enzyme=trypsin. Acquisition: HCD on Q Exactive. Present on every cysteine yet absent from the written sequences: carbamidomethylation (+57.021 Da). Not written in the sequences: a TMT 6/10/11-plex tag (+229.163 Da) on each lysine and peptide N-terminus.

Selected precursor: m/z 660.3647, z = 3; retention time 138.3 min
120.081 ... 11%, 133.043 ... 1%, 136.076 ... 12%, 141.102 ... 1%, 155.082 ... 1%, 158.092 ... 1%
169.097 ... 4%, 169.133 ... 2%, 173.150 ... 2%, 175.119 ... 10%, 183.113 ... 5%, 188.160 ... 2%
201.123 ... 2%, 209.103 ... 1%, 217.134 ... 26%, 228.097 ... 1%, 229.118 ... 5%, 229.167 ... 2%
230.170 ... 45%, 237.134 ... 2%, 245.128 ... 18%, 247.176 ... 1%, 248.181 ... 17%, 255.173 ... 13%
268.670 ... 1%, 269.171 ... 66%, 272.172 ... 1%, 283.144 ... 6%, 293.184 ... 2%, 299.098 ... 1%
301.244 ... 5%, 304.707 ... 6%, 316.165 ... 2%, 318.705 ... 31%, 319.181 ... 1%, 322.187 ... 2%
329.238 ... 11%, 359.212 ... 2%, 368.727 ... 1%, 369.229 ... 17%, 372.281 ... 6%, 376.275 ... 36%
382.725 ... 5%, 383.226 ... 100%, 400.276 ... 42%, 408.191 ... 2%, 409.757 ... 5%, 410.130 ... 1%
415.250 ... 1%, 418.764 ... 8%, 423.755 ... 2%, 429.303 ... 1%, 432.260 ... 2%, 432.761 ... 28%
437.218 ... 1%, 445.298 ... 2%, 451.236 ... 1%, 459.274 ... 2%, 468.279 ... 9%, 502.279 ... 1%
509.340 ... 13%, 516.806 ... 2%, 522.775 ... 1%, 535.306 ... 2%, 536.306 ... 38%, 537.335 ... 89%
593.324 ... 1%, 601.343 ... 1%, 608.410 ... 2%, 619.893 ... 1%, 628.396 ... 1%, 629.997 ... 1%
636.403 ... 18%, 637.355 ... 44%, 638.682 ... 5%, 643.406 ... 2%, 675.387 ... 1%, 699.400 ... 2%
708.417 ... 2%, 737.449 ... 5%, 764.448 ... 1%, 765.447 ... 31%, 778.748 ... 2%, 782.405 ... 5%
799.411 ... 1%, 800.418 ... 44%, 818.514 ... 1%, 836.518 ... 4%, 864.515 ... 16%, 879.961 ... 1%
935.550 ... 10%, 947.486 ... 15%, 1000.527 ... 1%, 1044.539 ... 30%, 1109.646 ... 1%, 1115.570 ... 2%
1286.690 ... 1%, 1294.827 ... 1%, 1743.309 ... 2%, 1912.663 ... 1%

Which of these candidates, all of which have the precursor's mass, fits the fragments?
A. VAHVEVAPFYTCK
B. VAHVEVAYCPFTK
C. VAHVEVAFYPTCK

Candidate A.

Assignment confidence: confident, 99%
Assignments: imm F 120.081, imm C(cam) 133.043, imm Y 136.076, AP-CO internal 141.102, AP internal 169.097, VE-CO internal 201.123, AH internal 209.103, PF-CO internal 217.134, VE internal 229.118, tag ion 230.170, HV internal 237.134, PF internal 245.128, b3²⁺ 269.171, a1 301.244, APF internal 316.165, b4²⁺ 318.705, y3²⁺ 319.181, b1 329.238, a2 372.281, y1 376.275, b5²⁺ 383.226, b2 400.276, PFY internal 408.191, b6-H2O²⁺ 423.755, b6²⁺ 432.761, AHVE internal 437.218, b7-H2O²⁺ 459.274, b7²⁺ 468.279, a3 509.340, b8²⁺ 516.806, y6²⁺ 522.775, y2 536.306, b3 537.335, a4 608.410, b4 636.403, y3 637.355, a5 737.449, b5 765.447, y4-H2O 782.405, y4 800.418, a6 836.518, b6 864.515, b7 935.550, y5 947.486, y6 1044.539, y7 1115.570